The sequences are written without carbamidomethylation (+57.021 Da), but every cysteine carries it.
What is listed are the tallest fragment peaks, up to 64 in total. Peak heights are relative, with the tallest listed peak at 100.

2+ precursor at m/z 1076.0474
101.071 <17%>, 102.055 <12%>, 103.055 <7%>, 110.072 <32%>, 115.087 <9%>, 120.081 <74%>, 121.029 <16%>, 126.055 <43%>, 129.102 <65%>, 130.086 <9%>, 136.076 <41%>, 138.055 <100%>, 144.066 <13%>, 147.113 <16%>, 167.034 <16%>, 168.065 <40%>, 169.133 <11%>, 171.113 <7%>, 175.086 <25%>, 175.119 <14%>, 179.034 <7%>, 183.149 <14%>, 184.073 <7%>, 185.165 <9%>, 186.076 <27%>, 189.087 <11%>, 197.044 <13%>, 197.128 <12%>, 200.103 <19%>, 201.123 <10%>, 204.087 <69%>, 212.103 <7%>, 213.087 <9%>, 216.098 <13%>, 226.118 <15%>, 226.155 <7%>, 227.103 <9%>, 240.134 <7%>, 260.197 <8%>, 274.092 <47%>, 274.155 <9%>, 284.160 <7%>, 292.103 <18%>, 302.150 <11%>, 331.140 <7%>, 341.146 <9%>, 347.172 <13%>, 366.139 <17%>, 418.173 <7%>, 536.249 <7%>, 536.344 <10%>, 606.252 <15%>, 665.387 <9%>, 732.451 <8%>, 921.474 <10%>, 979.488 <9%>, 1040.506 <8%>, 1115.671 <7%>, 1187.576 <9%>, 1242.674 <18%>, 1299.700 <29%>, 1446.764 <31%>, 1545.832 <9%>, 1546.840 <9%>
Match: TSSQW[Oxidation]VFGPAYFVEYLIK
ID confidence: 0.70
Other candidates: -
Fragment annotation:
imm(F)	120.081
y1-H2O	129.102
imm(Y)	136.076
y12	1446.764
y11	1299.700
y10	1242.674
imm(Q)	101.071
y1	147.113
internal-GPA	226.118
b5	606.252
imm(E)	102.055
b2	189.087
internal-FGP	302.150
y4	536.344
y13 isotope	1546.840
y5	665.387
y13	1545.832
y1-NH3	130.086
y2	260.197
internal-SQW[Oxidation]	418.173

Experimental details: Digestion of the proteins employed trypsin. MS used: Q Exactive HF-X.